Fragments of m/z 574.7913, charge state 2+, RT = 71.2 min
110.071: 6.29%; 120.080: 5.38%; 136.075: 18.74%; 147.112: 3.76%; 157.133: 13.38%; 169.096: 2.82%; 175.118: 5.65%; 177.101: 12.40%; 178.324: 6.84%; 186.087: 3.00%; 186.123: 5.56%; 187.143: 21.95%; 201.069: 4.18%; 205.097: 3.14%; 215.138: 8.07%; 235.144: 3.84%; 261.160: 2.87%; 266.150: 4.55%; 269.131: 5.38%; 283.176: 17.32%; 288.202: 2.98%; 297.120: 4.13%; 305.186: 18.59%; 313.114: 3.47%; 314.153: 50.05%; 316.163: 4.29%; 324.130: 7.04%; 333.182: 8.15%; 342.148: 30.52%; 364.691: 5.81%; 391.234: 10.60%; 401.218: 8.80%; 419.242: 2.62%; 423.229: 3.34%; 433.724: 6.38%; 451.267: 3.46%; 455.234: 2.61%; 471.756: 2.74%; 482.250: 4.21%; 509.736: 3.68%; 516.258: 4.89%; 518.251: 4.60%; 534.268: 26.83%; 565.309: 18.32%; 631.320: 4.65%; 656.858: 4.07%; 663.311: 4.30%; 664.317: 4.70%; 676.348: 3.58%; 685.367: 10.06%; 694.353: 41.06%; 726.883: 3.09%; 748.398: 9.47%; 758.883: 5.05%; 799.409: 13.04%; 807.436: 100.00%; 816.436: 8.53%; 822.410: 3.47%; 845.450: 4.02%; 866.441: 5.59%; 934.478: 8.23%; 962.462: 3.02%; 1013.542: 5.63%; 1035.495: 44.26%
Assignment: LC(nem)LENYLR - firm, 99%
Mods: N-ethylmaleimide on C2
Molecular formula: C51H81N13O15S
Calculated mass: 1147.5696 Da
Error: -1.3 ppm
Share of listed intensity explained: 49%
Cleavages seen: 7 of 7
Ions assigned:
m/z 136.075: imm Y
m/z 175.118: y1
m/z 288.202: y2
m/z 314.153: a2
m/z 342.148: b2
m/z 451.267: y3
m/z 455.234: b3
m/z 509.736: y7-NH3^2
m/z 518.251: y7^2
m/z 565.309: y4
m/z 676.348: y5-H2O
m/z 694.353: y5
m/z 807.436: y6
m/z 1035.495: y7

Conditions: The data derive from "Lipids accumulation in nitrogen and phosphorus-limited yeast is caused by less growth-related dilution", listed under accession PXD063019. Species in the dataset: Yarrowia lipolytica and Rhodotorula toruloides. The sample: strain: IFO0880; material: cells; method: label-free data-dependent acquisition, Orbitrap Fusion Lumos. The enzyme used for digestion was trypsin. Peptides were fragmented with HCD.